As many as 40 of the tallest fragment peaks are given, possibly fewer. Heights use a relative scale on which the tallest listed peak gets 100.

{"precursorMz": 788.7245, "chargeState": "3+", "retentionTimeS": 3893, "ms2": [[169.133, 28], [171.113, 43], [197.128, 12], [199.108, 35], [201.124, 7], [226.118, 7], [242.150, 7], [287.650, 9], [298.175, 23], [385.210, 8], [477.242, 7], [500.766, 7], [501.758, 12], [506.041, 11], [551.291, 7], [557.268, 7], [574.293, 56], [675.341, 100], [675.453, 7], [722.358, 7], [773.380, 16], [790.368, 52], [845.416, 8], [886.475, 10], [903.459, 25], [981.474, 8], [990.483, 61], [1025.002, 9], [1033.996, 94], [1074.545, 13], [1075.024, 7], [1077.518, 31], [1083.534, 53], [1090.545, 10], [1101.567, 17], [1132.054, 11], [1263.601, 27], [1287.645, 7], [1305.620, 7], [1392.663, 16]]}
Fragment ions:
y4	477.24
y5 +P	574.29
y5²⁺	287.65
y6 +T	675.34
y7 +D	790.37
y8 +L	903.46
y9 +S	990.48
y10 +S	1077.52
y11 +W	1263.60
y18²⁺	1034.00
y19²⁺ +V	1083.53
y20²⁺ +P	1132.05
b2 +TP	199.11
b3 +V	298.18
b4 +S	385.21
b9²⁺	501.76
b10 +V	1101.57
b10²⁺	551.29
b11 +W	1287.65
b15²⁺	845.42
y5-NH3	557.27
y17-H2O²⁺	981.47
y18-H2O²⁺	1025.00
y19-NH3²⁺	1075.02
b13-H2O²⁺	722.36
a2	171.11
int(PV-CO)	169.13
int(PV)	197.13
int(SL)	201.12
First choice: TPVSGQERFVWSSLDTPSQRS, probability 99%
Backbone bonds with an ion: 13 of 20 | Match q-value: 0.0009 | From protein: Lymphocyte activation gene 3 protein (LAG3, P18627) | Order not fixed by the main ion series: G5-F9, S18-S21

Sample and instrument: Sample organism: Homo sapiens. Conditions of this sample: material: EBV-transformed B cell line, HLA-DQ peptidome. Protease digestion: not performed. How were the spectra acquired? On Q Exactive, using HCD.